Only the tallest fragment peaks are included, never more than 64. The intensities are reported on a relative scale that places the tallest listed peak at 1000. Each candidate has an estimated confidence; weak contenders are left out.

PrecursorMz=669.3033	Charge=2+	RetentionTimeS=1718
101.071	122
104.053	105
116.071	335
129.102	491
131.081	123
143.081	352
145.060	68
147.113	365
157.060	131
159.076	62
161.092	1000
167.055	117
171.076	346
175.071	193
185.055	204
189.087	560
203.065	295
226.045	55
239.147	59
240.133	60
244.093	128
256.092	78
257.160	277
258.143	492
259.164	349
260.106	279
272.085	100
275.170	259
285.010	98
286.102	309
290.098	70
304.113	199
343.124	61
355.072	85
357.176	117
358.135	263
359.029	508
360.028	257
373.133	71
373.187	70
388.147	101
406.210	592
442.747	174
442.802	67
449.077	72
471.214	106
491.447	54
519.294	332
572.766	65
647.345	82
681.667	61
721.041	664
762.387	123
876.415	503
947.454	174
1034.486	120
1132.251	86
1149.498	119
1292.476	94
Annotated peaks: 147.113 y1 +K, 275.170 y2 +Q, 406.210 y3 +M, 519.294 y4 +L, 647.345 y5 +Q, 762.387 y6 +D, 876.415 y7 +N, 947.454 y8 +A, 1034.486 y9 +S, 1149.498 y10 +D, 189.087 b2 +TS, 304.113 b3 +D, 129.102 y1-H2O, 257.160 y2-H2O, 258.143 y2-NH3, 373.187 y6-NH3 2+, 171.076 b2-H2O, 286.102 b3-H2O, 373.133 b4-H2O, 161.092 a2, 131.081 internal SA-CO, 159.076 internal SA, 175.071 internal SD-CO, 185.055 internal SD-H2O, 203.065 internal SD, 244.093 internal DQ, 260.106 internal MQ, 272.085 internal SDS-H2O, 290.098 internal SDS, 357.176 internal DQL, 358.135 internal NDQ, 388.147 internal DSAN, 471.214 internal NDQL, 101.071 Q immonium, 104.053 M immonium
Putative IDs: {"TSDSANDQLMQK": "very high"}
PTMs: none | Precursor mass error: -0.6 ppm | Intensity explained: 69% | Bond coverage: 10 of 11 | Precursor neutral mass: 1336.592 Da

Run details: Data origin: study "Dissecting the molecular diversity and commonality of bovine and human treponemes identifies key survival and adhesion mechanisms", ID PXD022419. Sample details: material: cell pellet. Digestion enzyme: trypsin. The spectra were recorded on Q Exactive.